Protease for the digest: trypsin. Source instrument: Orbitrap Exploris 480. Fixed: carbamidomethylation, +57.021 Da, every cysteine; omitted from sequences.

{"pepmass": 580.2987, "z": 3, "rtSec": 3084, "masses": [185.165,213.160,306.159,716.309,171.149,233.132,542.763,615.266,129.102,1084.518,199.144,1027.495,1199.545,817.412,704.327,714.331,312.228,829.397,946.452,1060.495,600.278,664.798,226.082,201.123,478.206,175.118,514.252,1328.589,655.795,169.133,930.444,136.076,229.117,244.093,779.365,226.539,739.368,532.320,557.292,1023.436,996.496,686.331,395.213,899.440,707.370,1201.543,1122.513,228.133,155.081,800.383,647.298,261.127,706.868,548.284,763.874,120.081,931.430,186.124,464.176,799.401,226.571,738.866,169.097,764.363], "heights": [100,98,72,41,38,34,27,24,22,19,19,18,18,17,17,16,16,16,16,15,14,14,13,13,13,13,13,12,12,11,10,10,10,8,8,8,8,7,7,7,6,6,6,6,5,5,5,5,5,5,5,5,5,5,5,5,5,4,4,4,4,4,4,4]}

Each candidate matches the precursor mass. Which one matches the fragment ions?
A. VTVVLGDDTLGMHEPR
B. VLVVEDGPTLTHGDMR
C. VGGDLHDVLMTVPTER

Result: B, VLVVEDGPTLTHGDMR. b and y ions that find a matching peak: 2 for A, 18 for B and 1 for C.

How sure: high
Peak labels:
ion	m/z
int. GP	155.081
int. VV-CO	171.149
y1	175.118
a2	185.165
int. VV	199.144
int. VE-CO	201.123
b2	213.160
int. VE	229.117
y2	306.159
b3	312.228
y4	478.206
y9(2+)	514.252
y10(2+)	542.763
y11(2+)	600.278
y5	615.266
y12-H2O(2+)	655.795
y12(2+)	664.798
y13(2+)	714.331
y6	716.309
y7	829.397
y8	930.444
y9	1027.495
y10	1084.518
y11	1199.545
y12	1328.589